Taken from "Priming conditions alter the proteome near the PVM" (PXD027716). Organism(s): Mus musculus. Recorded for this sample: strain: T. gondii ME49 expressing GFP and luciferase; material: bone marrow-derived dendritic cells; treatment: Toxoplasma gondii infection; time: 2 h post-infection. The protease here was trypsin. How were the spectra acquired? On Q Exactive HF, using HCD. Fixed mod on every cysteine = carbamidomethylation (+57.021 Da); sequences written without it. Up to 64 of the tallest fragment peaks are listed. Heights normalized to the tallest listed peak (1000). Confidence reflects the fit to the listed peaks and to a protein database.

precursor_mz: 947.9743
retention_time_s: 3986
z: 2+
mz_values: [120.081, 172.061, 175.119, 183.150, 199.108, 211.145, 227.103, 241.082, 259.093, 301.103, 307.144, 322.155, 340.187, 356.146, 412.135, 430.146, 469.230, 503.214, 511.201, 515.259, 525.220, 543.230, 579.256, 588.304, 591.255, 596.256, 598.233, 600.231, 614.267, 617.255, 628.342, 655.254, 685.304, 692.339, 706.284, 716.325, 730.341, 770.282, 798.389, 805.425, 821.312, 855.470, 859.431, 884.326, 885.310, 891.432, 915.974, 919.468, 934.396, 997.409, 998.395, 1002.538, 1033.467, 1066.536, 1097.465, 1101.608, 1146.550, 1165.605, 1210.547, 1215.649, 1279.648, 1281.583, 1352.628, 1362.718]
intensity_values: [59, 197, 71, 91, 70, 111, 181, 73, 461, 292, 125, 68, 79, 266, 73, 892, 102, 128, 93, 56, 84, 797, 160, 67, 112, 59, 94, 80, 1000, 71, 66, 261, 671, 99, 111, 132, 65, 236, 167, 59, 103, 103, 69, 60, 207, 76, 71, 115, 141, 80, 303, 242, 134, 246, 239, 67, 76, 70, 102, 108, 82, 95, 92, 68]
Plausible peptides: {"IPEEFNVFNLIQEM[Oxidation]R": "probable"}
Modifications: oxidation on M14
Molecular formula: C85H131N21O26S
Theoretical neutral mass: 1893.9295 Da
Precursor error: +2.4 ppm
Share of listed intensity explained: 22%
Cleavages seen: 13 of 14
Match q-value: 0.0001
Protein: Tyrosine-protein phosphatase non-receptor type 12 (Ptpn12, P35831)
Position in protein: 256-270
Fragment annotation: 175.119 (y1), 322.155 (y2), 579.256 (y4), 692.339 (y5), 805.425 (y6), 919.468 (y7), 1066.536 (y8), 1165.605 (y9), 1279.648 (y10), 891.432 (y14²⁺), 211.145 (b2), 340.187 (b3), 469.230 (b4), 730.341 (b6), 515.259 (y4-CH4SO), 628.342 (y5-CH4SO), 855.470 (y7-CH4SO), 1002.538 (y8-CH4SO), 1101.608 (y9-CH4SO), 1215.649 (y10-CH4SO), 1362.718 (y11-CH4SO), 859.431 (y14-CH4SO²⁺), 183.150 (a2), 915.974 (precursor-CH4SO²⁺), 120.081 (imm(F))